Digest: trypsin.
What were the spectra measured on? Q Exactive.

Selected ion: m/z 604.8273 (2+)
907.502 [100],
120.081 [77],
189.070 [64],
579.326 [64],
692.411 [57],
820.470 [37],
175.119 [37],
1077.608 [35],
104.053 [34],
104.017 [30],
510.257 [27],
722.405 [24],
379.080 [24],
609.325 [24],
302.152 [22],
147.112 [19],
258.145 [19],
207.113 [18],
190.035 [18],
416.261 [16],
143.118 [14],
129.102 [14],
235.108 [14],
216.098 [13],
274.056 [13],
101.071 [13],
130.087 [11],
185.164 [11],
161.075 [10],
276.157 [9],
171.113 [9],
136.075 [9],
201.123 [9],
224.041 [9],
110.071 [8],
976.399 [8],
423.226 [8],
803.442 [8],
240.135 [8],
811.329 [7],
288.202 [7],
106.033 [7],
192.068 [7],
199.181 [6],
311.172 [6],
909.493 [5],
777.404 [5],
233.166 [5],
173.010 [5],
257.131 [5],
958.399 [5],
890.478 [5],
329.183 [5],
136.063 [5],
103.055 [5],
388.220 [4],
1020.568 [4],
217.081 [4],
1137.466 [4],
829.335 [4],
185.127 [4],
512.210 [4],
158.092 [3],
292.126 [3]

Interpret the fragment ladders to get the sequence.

The precursor m/z of 604.8273 at charge 2+ translates to a neutral mass of 1207.640 Da.

y fragments, read from the C-terminus, starting with one water and one proton (19.018):
y1 175.119: +156.101 = R
y2 288.202: +113.083 = L/I
y3 416.261: +128.059 = Q
y4 579.326: +163.065 = Y
y5 692.411: +113.085 = L/I
y6 820.470: +128.059 = Q
y7 907.502: +87.032 = S
y9 1077.608: +170.106 = tentatively A + V, or G + L/I, order unknown
Interval from the last y ion to the full peptide (MH+): 131.04 = M

Series: b; read from: N-terminus; start: a proton (1.007):
b2 189.070: +188.063 = tentatively G + M, or S + T, order unknown
b3 302.152: +113.082 = L/I

Given the precursor mass, the b ion at 189.070 and the y ion at 1077.608 break bonds that are 57.02 apart: G

Sequence matched: MGLSQLYQLR (theoretical mass 1207.638 Da). These steps cannot tell L from I.

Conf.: 0.99
Annotation:
- imm Q, 101.07
- imm M, 104.05
- imm Y, 136.08
- int(GL-28), 143.12
- y1-17, 158.09
- a2, 161.08
- int(GL), 171.11
- y1, 175.12
- b2, 189.07
- int(LS), 201.12
- int(SQ), 216.10
- int(GLS-18), 240.14
- int(GLS), 258.15
- y2, 288.20
- b3, 302.15
- int(LSQ-18), 311.17
- int(LSQ), 329.18
- y3, 416.26
- y4, 579.33
- y5, 692.41
- y6-17, 803.44
- y6, 820.47
- y7-17, 890.48
- y7, 907.50
- y9, 1077.61